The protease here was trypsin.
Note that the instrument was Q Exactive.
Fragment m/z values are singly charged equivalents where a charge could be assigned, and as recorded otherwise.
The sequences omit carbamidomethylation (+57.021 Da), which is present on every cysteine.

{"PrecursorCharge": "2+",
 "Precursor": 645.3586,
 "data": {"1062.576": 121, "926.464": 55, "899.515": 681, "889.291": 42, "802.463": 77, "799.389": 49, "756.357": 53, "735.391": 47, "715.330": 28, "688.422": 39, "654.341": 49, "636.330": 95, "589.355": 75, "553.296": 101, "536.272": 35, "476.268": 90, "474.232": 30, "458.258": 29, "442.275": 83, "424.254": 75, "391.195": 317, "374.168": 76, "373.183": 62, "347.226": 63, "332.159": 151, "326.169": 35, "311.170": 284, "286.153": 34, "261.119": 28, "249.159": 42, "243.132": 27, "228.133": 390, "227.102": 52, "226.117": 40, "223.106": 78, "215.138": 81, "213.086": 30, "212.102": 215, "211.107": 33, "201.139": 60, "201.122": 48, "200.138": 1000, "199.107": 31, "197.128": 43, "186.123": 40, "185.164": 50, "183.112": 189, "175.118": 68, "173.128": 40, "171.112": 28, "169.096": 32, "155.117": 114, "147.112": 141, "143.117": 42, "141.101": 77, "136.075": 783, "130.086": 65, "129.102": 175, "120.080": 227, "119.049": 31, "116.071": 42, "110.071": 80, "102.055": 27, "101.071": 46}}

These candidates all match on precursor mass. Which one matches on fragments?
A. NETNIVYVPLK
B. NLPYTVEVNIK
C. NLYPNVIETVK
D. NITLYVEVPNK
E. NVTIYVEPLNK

Option C.

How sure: almost certain, 99%
Annotated peaks: 147.112 [y(1)] | 347.226 [y(3)] | 476.268 [y(4)] | 589.355 [y(5)] | 688.422 [y(6)] | 802.463 [y(7)] | 899.515 [y(8)] | 1062.576 [y(9)] | 228.133 [b(2)] | 391.195 [b(3)] | 129.102 [y(1)-H2O] | 130.086 [y(1)-NH3] | 458.258 [y(4)-H2O] | 211.107 [b(2)-NH3] | 373.183 [b(3)-H2O] | 374.168 [b(3)-NH3] | 926.464 [b(8)-NH3] | 200.138 [a(2)] | 173.128 [TV-CO internal] | 183.112 [TV-H2O internal] | 201.122 [TV internal] | 212.102 [PN internal] | 215.138 [IE-CO internal] | 243.132 [IE internal] | 311.170 [PNV internal] | 424.254 [PNVI internal] | 474.232 [YPNV internal] | 553.296 [PNVIE internal] | 654.341 [PNVIET internal] | 102.055 [immonium E] | 136.075 [immonium Y]